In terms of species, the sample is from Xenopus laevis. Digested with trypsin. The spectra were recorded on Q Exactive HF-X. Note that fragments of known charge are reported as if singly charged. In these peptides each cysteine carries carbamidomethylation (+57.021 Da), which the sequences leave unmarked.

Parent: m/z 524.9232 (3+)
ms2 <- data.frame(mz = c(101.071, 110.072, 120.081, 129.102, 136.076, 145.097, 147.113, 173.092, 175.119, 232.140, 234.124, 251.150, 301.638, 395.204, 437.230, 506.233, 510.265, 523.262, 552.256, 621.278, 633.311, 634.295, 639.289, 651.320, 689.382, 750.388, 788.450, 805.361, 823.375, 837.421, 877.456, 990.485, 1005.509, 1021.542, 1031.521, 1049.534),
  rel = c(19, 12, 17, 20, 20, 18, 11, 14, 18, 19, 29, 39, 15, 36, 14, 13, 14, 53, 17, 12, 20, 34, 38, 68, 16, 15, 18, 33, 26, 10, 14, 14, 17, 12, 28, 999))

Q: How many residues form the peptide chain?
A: Number of residues: 13.

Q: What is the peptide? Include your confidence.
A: LHWDSPSVQQYGR
Confidence in the match: almost certain
Other contenders: -

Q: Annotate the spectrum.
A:
101.071 → Q immonium
110.072 → H immonium
136.076 → Y immonium
175.119 → y1
232.140 → y2
251.150 → b2
395.204 → y3
437.230 → b3
506.233 → y4-NH3
523.262 → y4
552.256 → b4
621.278 → b5-H2O
634.295 → y5-NH3
639.289 → b5
651.320 → y5
750.388 → y6
805.361 → b7-H2O
823.375 → b7
837.421 → y7